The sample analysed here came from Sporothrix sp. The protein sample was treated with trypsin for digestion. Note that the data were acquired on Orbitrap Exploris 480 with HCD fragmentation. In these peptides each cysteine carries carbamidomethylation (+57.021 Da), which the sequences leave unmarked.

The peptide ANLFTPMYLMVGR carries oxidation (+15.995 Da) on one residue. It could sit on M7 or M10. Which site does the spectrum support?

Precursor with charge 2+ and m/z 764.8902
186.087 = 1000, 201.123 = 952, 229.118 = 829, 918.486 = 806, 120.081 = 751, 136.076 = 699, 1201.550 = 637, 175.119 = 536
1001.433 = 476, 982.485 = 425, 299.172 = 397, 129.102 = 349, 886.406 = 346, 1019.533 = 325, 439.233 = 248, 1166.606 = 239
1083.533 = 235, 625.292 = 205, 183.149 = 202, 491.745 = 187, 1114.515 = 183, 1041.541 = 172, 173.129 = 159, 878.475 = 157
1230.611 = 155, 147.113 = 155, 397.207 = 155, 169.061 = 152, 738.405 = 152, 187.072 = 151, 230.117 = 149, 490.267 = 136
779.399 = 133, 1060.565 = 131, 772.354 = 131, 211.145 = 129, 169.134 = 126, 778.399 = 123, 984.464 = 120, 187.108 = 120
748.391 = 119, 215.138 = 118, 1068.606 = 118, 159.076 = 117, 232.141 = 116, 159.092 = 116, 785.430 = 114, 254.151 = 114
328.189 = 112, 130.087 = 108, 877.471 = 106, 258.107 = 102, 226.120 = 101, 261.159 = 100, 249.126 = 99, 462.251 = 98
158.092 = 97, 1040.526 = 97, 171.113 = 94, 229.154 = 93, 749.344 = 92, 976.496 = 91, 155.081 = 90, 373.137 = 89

The site turns out to be M7: ANLFTPM(ox)YLMVGR. Placement on M7 fits y4 at 462.251 and y6 at 738.405; placement on M10 does not.

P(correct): 99%
Interpreted peaks:
120.081: imm F
136.076: imm Y
158.092: a2
169.061: b2-NH3
175.119: y1
186.087: b2
232.141: y2
299.172: b3
462.251: y4
491.745: y8²⁺
738.405: y6
918.486: y8-CH4SO
982.485: y8
1019.533: y9-CH4SO
1083.533: y9
1166.606: y10-CH4SO
1230.611: y10